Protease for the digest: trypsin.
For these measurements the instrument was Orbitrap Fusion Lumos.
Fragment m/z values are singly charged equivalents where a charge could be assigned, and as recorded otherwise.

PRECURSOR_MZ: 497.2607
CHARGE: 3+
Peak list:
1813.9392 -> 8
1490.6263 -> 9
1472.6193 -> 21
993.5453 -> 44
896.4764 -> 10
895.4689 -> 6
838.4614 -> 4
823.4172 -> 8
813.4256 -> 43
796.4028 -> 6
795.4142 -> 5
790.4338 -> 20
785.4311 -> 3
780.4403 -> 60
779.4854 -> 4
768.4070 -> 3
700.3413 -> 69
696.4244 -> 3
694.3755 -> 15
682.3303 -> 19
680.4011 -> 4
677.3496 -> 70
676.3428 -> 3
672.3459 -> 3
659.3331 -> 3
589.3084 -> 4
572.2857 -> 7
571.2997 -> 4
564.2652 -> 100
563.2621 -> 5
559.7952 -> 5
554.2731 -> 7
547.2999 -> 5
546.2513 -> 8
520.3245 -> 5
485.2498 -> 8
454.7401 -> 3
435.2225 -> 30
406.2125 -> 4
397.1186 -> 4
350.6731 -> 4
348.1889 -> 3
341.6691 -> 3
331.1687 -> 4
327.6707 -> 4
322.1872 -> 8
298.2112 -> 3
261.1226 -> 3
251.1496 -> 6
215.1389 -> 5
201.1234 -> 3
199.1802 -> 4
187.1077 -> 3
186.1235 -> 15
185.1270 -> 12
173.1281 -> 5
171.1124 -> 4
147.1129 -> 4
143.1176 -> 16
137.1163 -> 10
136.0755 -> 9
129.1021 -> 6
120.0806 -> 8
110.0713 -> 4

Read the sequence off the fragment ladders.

Neutral precursor mass: 1488.760 Da, from m/z 497.2607 at charge 3+.

y series, read from the C-terminus, starting from water plus a proton (19.018):
y1 185.1270: +166.1092 = R(+10.01)
y2 348.1889: +163.0619 = Y
y3 435.2225: +87.0336 = S
y4 564.2652: +129.0427 = E
y5 677.3496: +113.0844 = L/I
y6 790.4338: +113.0842 = L/I
From the last y ion to the intact peptide (MH+): 699.33 = a gap of unknown composition

b series, N-terminal residue first, counted from a proton (1.007):
b2 251.1496: +250.1423 = a gap that could be H + L/I
b3 322.1872: +71.0376 = A
b4 485.2498: +163.0626 = Y
b5 572.2857: +87.0359 = S
b6 700.3413: +128.0556 = Q
b7 813.4256: +113.0843 = L/I

Putting the steps together: {250.1423}AYSQLLESYR(+10). This is not a full sequence. Each L may be isoleucine.

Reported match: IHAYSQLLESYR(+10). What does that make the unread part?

IH accounts for the 250.1423 gap (calc. 250.143).
Its calculated mass is 1488.760 Da, and the precursor gives 1488.760.

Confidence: very high, 99%
Annotation: 564.2652 y4, 677.3496 y5, 700.3413 b6, 813.4256 b7, 435.2225 y3, 790.4338 y6, 682.3303 b6-H2O, 185.1270 y1, 136.0755 imm(Y), 485.2498 b4, 546.2513 y4-H2O, 322.1872 b3, 572.2857 b5, 554.2731 b5-H2O, 251.1496 b2, 796.4028 b7-NH3, 795.4142 b7-H2O, 350.6731 b6(2+), 110.0713 imm(H), 341.6691 b6-H2O(2+), 672.3459 a6, 659.3331 y5-H2O, 348.1889 y2, 785.4311 a7